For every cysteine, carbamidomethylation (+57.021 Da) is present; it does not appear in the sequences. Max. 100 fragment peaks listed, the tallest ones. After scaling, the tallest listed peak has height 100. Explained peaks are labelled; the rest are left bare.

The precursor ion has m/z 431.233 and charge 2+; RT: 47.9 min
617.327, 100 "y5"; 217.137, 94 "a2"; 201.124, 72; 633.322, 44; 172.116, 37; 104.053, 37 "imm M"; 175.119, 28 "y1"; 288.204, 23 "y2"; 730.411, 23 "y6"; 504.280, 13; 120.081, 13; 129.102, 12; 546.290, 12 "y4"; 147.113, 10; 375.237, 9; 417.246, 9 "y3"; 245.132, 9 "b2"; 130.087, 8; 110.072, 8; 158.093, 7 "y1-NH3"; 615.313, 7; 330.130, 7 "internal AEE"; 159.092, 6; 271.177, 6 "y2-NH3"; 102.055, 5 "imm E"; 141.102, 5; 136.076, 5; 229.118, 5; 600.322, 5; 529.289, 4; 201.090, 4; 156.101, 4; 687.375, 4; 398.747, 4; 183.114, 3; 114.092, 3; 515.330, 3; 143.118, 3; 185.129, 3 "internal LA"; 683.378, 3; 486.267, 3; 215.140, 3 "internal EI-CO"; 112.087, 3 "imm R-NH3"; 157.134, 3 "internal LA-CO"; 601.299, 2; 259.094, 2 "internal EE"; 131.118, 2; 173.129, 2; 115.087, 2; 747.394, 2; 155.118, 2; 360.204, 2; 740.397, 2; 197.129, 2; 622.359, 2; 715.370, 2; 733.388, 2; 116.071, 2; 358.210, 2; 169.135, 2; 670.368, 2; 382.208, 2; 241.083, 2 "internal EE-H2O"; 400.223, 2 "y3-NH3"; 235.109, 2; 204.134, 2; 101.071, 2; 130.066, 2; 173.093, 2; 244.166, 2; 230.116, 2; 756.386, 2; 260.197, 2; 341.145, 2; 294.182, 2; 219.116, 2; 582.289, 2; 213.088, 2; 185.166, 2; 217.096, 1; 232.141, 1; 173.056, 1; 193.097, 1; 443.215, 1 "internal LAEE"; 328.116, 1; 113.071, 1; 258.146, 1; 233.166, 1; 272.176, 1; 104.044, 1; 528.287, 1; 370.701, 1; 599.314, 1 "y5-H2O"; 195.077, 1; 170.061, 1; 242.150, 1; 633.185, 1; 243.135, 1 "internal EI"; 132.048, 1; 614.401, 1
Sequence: MLAEEIR
Confidence: possible, 60%
Next best: MIAEEIR, unlikely, 25%
Mass alone cannot separate the I and L versions.

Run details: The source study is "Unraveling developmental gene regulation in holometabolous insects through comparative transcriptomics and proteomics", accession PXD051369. The sample was sourced from Bombyx mori. Experimental condition: material: whole animal; time: pupa, day 3 post-pupation; stage: pupa. Proteolysis: trypsin. Precursors were fragmented using HCD; instrument: Orbitrap Exploris 480.